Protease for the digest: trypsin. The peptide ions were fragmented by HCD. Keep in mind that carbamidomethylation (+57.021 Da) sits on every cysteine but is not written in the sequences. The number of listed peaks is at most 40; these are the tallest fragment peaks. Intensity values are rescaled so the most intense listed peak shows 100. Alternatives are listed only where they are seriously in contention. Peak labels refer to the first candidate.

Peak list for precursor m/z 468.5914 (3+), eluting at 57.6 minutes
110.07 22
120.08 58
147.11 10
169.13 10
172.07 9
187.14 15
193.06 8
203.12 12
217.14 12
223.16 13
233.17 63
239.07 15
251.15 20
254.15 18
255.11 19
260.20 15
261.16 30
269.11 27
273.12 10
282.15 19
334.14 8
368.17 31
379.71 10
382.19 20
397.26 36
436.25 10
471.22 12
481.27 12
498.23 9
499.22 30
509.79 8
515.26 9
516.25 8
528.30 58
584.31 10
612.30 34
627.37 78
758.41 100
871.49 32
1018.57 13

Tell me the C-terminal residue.
That is lysine (K).

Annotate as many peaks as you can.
{"110.07": "Imm-H", "120.08": "Imm-F", "147.11": "y1", "172.07": "b2", "223.16": "int. HI-CO", "233.17": "int. LF-CO", "251.15": "int. HI", "255.11": "b3-H2O", "260.20": "y2", "261.16": "int. LF", "269.11": "int. MH", "273.12": "b3", "368.17": "int. VMH", "379.71": "y6^2+", "382.19": "int. MHI", "397.26": "y3", "436.25": "y7^2+", "499.22": "int. MVMH", "509.79": "y8^2+", "515.26": "b5-H2O", "516.25": "b5-NH3", "528.30": "y4", "627.37": "y5", "758.41": "y6", "871.49": "y7", "1018.57": "y8"}

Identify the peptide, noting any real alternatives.
  NGTLFIMVMHIK (prob. 99%)